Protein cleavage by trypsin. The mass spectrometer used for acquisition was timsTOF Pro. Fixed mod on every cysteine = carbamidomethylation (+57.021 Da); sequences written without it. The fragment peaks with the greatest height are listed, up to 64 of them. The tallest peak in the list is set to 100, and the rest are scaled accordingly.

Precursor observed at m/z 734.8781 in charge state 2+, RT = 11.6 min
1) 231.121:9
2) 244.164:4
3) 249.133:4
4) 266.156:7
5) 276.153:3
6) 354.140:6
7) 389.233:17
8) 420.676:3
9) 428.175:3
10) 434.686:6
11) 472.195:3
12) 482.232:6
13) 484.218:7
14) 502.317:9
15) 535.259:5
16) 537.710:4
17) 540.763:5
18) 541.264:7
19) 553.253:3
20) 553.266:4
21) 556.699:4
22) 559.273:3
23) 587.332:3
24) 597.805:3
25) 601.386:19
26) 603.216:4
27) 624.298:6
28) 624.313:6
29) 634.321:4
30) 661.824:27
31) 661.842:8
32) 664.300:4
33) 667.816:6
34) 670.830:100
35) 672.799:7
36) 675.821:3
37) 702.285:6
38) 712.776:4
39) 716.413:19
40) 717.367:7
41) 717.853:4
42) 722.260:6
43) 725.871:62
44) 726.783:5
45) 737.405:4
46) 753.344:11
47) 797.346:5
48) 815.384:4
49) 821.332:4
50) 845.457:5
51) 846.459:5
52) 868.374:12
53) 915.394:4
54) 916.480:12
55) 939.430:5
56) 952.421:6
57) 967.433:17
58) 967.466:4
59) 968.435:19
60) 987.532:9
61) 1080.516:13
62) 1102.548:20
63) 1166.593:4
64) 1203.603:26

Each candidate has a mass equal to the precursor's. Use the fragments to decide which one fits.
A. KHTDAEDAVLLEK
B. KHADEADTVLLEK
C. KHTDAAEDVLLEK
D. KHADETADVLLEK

Answer: C

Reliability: 0.99
Marked peaks:
| m/z | ion |
|---|---|
| 670.83 | y12++ |
| 725.87 | parent-H2O++ |
| 661.82 | b12++ |
| 1203.60 | y11+ |
| 1102.55 | y10+ |
| 968.44 | b9+ M+1 |
| 716.41 | y6+ |
| 601.39 | y5+ |
| 389.23 | y3+ |
| 967.43 | b9+ |
| 1080.52 | b10+ |
| 916.48 | y8+ |
| 868.37 | b8+ |
| 753.34 | b7+ |
| 987.53 | y9+ |
| 502.32 | y4+ |
| 266.16 | b2+ |
| 484.22 | b9++ |
| 541.26 | b10++ M+1 |
| 482.23 | b4+ |
| 434.69 | b8++ |
| 624.31 | b6+ |
| 540.76 | b10++ |
| 535.26 | b5-H2O+ |
| 845.46 | y7+ |
| 553.27 | b5+ |
| 249.13 | b2-NH3+ |
| 276.15 | y2+ |